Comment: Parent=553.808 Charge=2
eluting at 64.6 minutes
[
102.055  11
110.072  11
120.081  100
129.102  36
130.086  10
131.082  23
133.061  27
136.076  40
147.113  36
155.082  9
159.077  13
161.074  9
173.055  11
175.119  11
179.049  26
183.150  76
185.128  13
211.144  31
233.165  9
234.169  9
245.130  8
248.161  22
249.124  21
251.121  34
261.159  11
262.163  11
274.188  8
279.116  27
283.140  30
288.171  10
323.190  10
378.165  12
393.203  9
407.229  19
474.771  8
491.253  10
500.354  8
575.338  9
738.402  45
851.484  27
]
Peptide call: SAPLYVDITK - 0.99
Chemical formula: C51H83N11O16
Theoretical neutral mass: 1105.6019 Da
Explained intensity: 35%
Bond coverage: 6 of 9
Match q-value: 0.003
From protein: DNA-directed RNA polymerase II subunit RPB2 (POLR2B, P30876)
Protein positions: 121-130
Measured neutral mass: 1105.601 Da
Cleavage: one end was not made by the enzyme
Order taken from the database: S1-A2, V6-I8
Marked peaks:
| m/z | ion |
|---|---|
| 147.113 | y_1 |
| 248.161 | y_2 |
| 575.338 | y_5 |
| 288.171 | y_5^2 |
| 738.402 | y_6 |
| 851.484 | y_7 |
| 474.771 | y_8^2 |
| 159.077 | b_2 |
| 129.102 | y_1-H2O |
| 130.086 | y_1-NH3 |
| 131.082 | a_2 |
| 378.165 | int YVD |
| 491.253 | int LYVD |
| 136.076 | imm(Y) |

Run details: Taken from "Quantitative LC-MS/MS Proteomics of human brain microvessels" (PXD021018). Sample source (organism): Homo sapiens. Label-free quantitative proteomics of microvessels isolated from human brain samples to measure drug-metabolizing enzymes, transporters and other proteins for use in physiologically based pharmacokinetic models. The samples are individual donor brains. enzyme=trypsin. Peptides were fragmented with HCD and the spectra were recorded on Q Exactive HF.